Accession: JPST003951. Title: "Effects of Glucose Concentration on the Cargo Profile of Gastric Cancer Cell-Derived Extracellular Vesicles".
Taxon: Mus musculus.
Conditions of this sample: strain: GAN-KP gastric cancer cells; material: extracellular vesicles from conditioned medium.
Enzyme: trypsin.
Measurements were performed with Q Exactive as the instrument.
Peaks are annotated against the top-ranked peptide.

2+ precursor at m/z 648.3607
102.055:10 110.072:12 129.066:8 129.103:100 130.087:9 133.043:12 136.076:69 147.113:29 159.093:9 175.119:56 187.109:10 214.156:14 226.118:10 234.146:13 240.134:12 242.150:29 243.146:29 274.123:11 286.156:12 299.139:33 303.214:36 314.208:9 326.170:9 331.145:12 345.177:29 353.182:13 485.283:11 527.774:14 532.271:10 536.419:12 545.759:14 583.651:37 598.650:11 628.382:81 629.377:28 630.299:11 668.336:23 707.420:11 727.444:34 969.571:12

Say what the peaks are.
102.06 imm(E), 136.08 imm(Y), 175.12 y(1), 299.14 a(2), 303.21 y(2), 326.17 int. PVE, 628.38 y(5), 668.34 b(5), 727.44 y(6), 969.57 y(8)

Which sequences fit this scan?
1. YYNKVPVEKR (near certain, 99%)

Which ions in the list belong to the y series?
y1, y2, y5, y6 and y8.

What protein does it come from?
DNA topoisomerase 1 (Top1, Q04750), residues 539 to 548.